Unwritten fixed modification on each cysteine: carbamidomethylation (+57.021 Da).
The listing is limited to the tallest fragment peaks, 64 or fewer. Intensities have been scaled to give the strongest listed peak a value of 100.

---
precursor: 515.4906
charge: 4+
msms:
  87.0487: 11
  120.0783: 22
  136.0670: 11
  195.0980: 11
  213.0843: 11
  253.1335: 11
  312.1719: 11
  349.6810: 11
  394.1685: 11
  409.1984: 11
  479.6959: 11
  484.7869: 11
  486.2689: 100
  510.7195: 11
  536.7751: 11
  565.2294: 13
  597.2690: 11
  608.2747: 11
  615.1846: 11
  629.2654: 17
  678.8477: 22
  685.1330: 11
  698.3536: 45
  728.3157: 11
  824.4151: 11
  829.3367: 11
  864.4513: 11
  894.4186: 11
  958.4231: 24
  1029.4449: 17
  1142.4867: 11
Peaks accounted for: 120.0783 immonium F, 349.6810 y6(2+), 479.6959 b8(2+), 486.2689 y4, 698.3536 y6, 728.3157 y13-18(2+), 829.3367 b7, 1029.4449 b9
Sequence: TVTHM(+15.99)QDEAANFPDPVDR (high)
PTMs: oxidation on M5; Molecular formula: C86H131N25O32S; Calculated monoisotopic mass: 2057.9113 Da; Intensity explained: 44%; Bond coverage: 5 of 17; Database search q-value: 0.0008; Measured neutral mass: 2057.933 Da

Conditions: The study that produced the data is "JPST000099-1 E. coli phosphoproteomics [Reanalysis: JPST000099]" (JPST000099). The sample is from Escherichia coli. Experimental condition: extract: phosphopeptide enrichment. Digest: trypsin. The experiment used TripleTOF 5600 as its mass spectrometer.